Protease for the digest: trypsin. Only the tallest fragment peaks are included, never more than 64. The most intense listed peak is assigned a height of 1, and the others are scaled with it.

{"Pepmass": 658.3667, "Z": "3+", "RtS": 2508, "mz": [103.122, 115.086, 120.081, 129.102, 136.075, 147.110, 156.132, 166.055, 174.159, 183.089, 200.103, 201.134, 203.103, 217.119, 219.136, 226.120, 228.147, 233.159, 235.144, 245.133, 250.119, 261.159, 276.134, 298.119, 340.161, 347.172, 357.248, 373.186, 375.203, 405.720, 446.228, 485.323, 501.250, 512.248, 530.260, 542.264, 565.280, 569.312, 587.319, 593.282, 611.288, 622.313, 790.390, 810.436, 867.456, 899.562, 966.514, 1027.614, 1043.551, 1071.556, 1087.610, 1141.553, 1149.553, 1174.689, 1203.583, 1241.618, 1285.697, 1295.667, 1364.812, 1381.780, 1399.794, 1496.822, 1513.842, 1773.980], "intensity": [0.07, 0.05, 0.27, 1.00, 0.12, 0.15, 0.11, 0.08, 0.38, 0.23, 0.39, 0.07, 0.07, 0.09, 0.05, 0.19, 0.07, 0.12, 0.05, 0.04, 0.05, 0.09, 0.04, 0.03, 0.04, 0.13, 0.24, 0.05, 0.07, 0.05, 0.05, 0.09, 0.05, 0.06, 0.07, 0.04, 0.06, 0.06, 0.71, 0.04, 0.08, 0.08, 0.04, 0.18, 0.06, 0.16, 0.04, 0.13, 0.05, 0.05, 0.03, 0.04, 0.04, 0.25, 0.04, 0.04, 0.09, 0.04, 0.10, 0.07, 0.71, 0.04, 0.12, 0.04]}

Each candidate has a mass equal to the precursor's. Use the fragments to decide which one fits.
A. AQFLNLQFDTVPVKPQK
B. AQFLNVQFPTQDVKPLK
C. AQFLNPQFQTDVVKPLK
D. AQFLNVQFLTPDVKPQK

C fits best. In terms of matched b and y ions, the counts are 5 for A, 6 for B, 9 for C and 5 for D.

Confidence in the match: 0.99
Fragment annotation:
* 357.248 = y3
* 899.562 = y8
* 1027.614 = y9
* 1174.689 = y10
* 1399.794 = y12
* 1513.842 = y13
* 1773.980 = y15
* 200.103 = b2
* 347.172 = b3
* 129.102 = y1-H2O
* 1381.780 = y12-H2O
* 1496.822 = y13-NH3
* 340.161 = internal-NPQ
* 373.186 = internal-PQF
* 375.203 = internal-FLN
* 501.250 = internal-PQFQ
* 120.081 = Imm-F